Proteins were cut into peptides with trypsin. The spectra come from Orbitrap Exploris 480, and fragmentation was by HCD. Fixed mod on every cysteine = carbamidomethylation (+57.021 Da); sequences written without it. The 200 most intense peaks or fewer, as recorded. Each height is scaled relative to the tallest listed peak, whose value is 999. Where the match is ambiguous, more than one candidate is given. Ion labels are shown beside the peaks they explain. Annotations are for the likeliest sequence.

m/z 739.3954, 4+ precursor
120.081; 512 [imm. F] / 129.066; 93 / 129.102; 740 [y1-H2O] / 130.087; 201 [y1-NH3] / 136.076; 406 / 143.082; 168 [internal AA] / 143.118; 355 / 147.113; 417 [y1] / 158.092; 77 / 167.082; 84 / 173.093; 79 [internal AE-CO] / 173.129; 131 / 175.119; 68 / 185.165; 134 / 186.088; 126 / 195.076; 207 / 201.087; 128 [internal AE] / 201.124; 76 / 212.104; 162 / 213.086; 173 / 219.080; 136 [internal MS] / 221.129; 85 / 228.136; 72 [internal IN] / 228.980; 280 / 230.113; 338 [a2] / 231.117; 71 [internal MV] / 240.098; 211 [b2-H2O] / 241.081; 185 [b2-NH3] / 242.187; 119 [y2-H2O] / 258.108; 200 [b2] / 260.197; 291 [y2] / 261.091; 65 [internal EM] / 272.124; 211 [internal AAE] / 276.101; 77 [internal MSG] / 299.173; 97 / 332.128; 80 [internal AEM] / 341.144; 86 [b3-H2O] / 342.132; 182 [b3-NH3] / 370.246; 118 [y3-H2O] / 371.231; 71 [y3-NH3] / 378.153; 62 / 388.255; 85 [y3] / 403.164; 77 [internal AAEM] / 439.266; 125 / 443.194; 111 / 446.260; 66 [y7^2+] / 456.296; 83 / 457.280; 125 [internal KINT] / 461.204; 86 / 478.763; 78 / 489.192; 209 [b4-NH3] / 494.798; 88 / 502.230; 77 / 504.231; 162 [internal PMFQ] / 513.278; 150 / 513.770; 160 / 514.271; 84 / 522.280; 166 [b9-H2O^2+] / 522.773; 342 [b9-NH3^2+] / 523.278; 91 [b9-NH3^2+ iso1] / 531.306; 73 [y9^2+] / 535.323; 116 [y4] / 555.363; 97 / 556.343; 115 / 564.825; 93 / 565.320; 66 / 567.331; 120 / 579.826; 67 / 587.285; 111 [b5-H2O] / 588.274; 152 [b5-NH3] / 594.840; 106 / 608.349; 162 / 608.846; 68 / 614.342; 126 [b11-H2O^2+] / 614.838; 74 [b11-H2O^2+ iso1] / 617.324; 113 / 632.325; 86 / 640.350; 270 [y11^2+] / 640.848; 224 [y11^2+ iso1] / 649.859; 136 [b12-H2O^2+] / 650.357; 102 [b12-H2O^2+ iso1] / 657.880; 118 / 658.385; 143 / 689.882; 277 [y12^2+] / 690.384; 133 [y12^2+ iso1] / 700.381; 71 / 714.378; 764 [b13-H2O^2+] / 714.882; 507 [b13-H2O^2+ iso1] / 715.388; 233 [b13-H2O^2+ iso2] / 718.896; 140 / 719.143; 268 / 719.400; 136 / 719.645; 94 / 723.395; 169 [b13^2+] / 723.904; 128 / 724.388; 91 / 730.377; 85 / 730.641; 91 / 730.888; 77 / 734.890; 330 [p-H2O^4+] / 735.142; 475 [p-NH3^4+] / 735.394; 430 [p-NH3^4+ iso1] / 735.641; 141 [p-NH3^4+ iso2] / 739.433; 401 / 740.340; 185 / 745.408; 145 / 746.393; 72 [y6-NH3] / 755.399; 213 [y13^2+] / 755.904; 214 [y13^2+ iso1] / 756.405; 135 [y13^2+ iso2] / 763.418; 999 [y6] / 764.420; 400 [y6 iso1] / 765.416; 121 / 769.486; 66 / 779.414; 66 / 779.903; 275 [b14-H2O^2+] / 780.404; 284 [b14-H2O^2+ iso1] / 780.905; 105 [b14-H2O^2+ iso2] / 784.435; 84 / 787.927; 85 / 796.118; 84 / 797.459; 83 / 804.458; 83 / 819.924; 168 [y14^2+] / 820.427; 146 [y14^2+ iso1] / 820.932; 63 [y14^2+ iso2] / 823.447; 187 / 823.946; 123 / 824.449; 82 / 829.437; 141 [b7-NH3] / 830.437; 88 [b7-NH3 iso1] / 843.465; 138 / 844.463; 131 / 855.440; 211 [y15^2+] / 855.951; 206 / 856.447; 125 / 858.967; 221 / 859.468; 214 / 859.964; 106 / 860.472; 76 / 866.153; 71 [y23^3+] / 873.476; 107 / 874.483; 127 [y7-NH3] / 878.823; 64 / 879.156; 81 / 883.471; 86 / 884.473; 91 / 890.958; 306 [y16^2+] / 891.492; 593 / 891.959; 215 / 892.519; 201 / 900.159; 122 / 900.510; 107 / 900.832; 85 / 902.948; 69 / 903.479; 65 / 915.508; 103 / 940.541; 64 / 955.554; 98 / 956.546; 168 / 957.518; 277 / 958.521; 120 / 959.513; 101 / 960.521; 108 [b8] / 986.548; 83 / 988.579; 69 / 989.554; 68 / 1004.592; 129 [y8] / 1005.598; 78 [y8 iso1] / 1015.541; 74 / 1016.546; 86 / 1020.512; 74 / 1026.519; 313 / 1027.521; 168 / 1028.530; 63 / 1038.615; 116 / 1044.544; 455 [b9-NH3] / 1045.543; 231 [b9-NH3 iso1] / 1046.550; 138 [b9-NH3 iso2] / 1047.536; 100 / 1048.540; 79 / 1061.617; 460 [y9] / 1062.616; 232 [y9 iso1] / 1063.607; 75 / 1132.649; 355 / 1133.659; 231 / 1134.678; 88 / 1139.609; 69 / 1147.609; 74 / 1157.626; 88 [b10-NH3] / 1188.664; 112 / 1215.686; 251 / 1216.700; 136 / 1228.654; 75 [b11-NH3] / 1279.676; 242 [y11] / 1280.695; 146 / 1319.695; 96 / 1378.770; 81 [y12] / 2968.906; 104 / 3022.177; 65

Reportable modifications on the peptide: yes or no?
No modifications to list.

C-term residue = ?
Lysine, K.

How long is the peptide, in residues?
26 residues.

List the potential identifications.
QETFVKINTIAAEMVMSGIKPMFQLK, probability 99%

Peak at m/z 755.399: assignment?
The peak at m/z 755.399 is y13^2+: the last 13 residues (MVMSGIKPMFQLK), charge 2+.

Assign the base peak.
m/z: 763.418 | Ion: y6 | Description: the last 6 residues (PMFQLK), charge 1+